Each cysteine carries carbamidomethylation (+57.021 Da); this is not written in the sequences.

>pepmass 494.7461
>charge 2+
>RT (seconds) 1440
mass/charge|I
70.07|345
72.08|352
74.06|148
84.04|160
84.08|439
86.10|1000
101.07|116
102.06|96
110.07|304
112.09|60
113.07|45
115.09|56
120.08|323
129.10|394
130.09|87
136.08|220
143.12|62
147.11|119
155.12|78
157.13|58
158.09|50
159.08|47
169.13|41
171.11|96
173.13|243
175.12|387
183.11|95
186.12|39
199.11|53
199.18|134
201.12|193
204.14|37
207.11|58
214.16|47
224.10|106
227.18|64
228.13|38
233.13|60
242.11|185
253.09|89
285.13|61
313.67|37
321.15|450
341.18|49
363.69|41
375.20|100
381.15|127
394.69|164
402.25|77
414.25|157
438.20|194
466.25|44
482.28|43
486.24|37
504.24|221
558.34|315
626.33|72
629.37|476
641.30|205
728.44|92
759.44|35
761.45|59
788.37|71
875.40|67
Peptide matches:
  LSFHEAER | almost certain
Mods: none | Formula: C43H65N13O14 | Error: +0.3 ppm | Backbone bonds with an ion: 6 of 7 | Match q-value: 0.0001
Fragment assignments:
  175.12 y_1
  375.20 y_3
  504.24 y_4
  641.30 y_5
  321.15 y_5 2+
  788.37 y_6
  394.69 y_6 2+
  875.40 y_7
  438.20 y_7 2+
  201.12 b_2
  158.09 y_1-NH3
  183.11 b_2-H2O
  173.13 a_2
  285.13 internal FH
  84.04 imm. E-H2O
  86.10 imm. L/I
  102.06 imm. E
  110.07 imm. H
  112.09 imm. R-NH3
  120.08 imm. F
Apparently also in the isolation window: ASTVAGVVQR [z=2] - b_2 159.08, y_3 402.25, y_5 558.34, y_6 629.37, y_7 728.44

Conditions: Species sampled: Moorella thermoacetica ATCC 39073. Experimental condition: strain: ATCC 39073; material: spores; treatment: sporulation at 55 °C; medium: meat liver agar; extract: total spore protein extract. Cleavage enzyme: trypsin. Mass spectrometer Exactive Plus, fragmentation HCD.